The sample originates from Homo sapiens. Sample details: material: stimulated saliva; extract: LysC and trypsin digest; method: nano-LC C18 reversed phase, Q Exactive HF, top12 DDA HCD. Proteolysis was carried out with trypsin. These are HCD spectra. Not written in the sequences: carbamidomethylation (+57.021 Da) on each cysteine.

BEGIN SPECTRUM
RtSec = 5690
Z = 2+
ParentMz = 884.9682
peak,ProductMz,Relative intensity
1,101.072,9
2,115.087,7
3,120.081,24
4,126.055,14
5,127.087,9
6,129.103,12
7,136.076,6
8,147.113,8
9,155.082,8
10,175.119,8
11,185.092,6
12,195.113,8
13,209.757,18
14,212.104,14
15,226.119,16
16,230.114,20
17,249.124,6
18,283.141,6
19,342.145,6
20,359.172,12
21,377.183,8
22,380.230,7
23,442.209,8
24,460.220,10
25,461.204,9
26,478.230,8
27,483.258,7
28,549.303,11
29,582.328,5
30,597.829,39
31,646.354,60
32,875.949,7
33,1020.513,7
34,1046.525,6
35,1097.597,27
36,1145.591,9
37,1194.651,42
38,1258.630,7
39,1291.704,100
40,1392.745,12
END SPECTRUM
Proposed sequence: QTFTPPPQLQQ[+0.9840]QQVK (doubtful, 20%); else QTFTPPPQLQ[+0.9840]QQQVK (doubtful, 20%); else QTFTPPPQLQQQ[+0.9840]QVK (doubtful, 20%); else QTFTPPPQ[+0.9840]LQQQQVK (doubtful, 20%)
Peak assignments (best match):
1291.704,y11
646.354,y11++
1194.651,y10
597.829,y10++
1097.597,y9
120.081,immonium F
230.114,b2
226.119,internal-PQ
212.104,b2-H2O
359.172,b3-H2O
1392.745,y12
129.103,y1-H2O
549.303,y9++
460.220,b4-H2O
101.072,a1
461.204,b4-NH3
195.113,internal-PP
147.113,y1
478.230,b4
377.183,b3
249.124,internal-TF